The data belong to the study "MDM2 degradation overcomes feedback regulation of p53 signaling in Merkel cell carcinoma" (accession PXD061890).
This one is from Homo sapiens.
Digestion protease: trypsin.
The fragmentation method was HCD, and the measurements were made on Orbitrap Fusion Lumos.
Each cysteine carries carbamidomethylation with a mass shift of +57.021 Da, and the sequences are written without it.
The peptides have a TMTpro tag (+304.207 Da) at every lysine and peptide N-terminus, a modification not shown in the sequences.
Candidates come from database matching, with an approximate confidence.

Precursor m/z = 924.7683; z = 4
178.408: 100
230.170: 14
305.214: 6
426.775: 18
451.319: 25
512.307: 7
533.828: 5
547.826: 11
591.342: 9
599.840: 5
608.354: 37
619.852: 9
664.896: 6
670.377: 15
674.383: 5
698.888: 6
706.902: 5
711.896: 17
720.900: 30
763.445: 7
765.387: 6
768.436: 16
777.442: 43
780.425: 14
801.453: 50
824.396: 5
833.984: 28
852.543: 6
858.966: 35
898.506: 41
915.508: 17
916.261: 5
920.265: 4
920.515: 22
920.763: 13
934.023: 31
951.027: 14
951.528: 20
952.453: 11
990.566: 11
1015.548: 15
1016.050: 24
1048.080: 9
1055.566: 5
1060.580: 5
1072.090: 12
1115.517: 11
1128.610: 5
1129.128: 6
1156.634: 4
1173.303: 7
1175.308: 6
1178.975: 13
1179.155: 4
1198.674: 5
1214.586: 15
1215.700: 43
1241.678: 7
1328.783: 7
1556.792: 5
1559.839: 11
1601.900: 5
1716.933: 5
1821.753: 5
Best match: KDGNASGTTLLEALDCILPPTRPTDK
Probability: 0.99
Next best: none close
Elemental formula: C142[13C]21H274N36[15N]6O51S
Calculated monoisotopic mass: 3695.0385 Da
Intensity explained: 70%
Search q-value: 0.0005
Order taken from the database: K1-D2, G3-N4, C16-I17, P19-D25
Ions assigned:
| m/z | ion |
|---|---|
| 305.214 | cleaved tag |
| 426.775 | b2++ |
| 451.319 | y1+ |
| 512.307 | b4++ |
| 547.826 | b5++ |
| 591.342 | b6++ |
| 599.840 | y8-NH3++ |
| 608.354 | y8++ |
| 619.852 | b7++ |
| 664.896 | y9++ |
| 670.377 | b8++ |
| 711.896 | b9-H2O++ |
| 720.900 | b9++ |
| 768.436 | b10-H2O++ |
| 777.442 | b10++ |
| 801.453 | y11++ |
| 833.984 | b11++ |
| 852.543 | b2+ |
| 858.966 | y12++ |
| 898.506 | b12++ |
| 915.508 | y13++ |
| 920.265 | p-H2O++++ |
| 920.515 | p-NH3++++ |
| 920.763 | p-NH3++++ 13C |
| 934.023 | b13++ |
| 951.027 | y14++ |
| 951.528 | y14++ 13C |
| 990.566 | b14++ |
| 1015.548 | y15++ |
| 1016.050 | y15++ 13C |
| 1048.080 | b15++ |
| 1072.090 | y16++ |
| 1179.155 | y18++ |
| 1198.674 | y8-NH3+ |
| 1215.700 | y8+ |
| 1328.783 | y9+ |
| 1601.900 | y11+ |
| 1716.933 | y12+ |